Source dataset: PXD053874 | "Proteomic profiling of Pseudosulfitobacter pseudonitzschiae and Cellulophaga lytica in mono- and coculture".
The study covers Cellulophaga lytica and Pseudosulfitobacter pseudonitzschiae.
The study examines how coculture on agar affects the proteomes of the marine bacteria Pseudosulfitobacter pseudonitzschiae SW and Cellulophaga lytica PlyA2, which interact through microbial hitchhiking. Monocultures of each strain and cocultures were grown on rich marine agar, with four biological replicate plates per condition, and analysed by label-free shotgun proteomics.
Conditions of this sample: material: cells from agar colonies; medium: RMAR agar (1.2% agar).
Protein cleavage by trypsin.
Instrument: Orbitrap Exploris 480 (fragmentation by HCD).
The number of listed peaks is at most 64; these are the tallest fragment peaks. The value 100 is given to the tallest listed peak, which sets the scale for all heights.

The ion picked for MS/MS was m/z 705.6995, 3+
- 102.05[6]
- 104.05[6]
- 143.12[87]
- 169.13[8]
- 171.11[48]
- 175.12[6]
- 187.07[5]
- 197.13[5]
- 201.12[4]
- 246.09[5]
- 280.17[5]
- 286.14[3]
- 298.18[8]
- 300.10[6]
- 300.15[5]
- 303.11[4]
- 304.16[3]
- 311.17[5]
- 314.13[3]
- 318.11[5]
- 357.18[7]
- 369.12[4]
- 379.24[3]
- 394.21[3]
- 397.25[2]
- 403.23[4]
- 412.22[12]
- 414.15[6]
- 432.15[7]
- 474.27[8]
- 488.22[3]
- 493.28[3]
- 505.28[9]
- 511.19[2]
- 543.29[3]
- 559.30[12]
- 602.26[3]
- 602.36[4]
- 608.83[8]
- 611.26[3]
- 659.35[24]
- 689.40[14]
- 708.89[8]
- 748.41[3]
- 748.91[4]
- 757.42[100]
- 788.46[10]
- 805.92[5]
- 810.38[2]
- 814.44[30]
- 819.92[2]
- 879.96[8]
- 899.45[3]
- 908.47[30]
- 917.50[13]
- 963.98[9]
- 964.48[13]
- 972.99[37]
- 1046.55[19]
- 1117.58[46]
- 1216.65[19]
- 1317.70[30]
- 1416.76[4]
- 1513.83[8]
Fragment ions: immonium E at 102.05, immonium M at 104.05, a2 at 143.12, internal PV-CO at 169.13, b2 at 171.11, y1 at 175.12, internal EG at 187.07, internal PV at 197.13, internal VT at 201.12, internal MN at 246.09, internal PVT-H2O at 280.17, internal VEG at 286.14, internal PVT at 298.18, internal EGM-H2O at 300.10, b3 at 300.15, internal GMN at 303.11, y2 at 304.16, internal NPV at 311.17, internal EGM at 318.11, b4 at 357.18, internal PVTV at 397.25, y3 at 403.23, internal NPVT at 412.22, internal EGMN at 432.15, y4 at 474.27, b5 at 488.22, y10(2+) at 559.30, b6 at 602.26, y5 at 602.36, y11(2+) at 608.83, y12(2+) at 659.35, y6 at 689.40, y13(2+) at 708.89, y14-H2O(2+) at 748.41, y14-NH3(2+) at 748.91, y14(2+) at 757.42, y7 at 788.46, y15-NH3(2+) at 805.92, y15(2+) at 814.44, y16(2+) at 879.96, y17(2+) at 908.47, y8 at 917.50, y18-H2O(2+) at 963.98, y18-NH3(2+) at 964.48, y18(2+) at 972.99, y9 at 1046.55, y10 at 1117.58, y11 at 1216.65, y12 at 1317.70, y13 at 1416.76, y14 at 1513.83
Match: AVEGMNPVTVAEEVSKAVER
Reliability: secure
Modified residues: none
Molecular formula: C89H151N25O32S
Theoretical neutral mass: 2114.0678 Da
Share of listed intensity explained: 94%
Neutral mass: 2114.077 Da